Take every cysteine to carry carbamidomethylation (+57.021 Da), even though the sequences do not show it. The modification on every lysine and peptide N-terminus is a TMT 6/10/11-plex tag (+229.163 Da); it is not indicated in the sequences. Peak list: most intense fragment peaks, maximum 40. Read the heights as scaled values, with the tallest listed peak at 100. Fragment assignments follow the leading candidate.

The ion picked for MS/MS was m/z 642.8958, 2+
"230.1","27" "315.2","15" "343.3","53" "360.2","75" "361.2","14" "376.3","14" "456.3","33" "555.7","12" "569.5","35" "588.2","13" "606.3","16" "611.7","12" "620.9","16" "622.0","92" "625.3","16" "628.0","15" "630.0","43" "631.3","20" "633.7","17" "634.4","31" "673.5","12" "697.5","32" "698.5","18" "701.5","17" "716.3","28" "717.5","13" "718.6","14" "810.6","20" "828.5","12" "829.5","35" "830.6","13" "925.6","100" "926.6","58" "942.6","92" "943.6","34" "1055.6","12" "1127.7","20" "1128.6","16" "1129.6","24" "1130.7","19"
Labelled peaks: a1 at 315.2; b1 at 343.3; y3 at 360.2; y3 iso1 at 361.2; b2 at 456.3; b3 at 569.5; y5 at 588.2; b4 at 697.5; b4 iso1 at 698.5; y6 at 716.3; y6 iso1 at 717.5; b5 at 810.6; y7 at 829.5; y7 iso1 at 830.6; b6 at 925.6; b6 iso1 at 926.6; y8 at 942.6; y8 iso1 at 943.6
Interpretation: ILLQIDNAR [0.90] / LLLQIDNAR [0.05]
The sequence fits with Ile and with Leu.
Chemical formula: C54[13C]4H102N15[15N]O16
Monoisotopic mass: 1283.7764 Da
Observed mass: 1283.777 Da

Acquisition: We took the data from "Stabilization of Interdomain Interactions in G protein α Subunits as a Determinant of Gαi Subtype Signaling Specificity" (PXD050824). Sample from Homo sapiens. Enzyme used for proteolysis: trypsin. The mass spectrometer used was Orbitrap Fusion, with CID as the fragmentation method. MS2 resolution: low (0.5 m/z tolerance).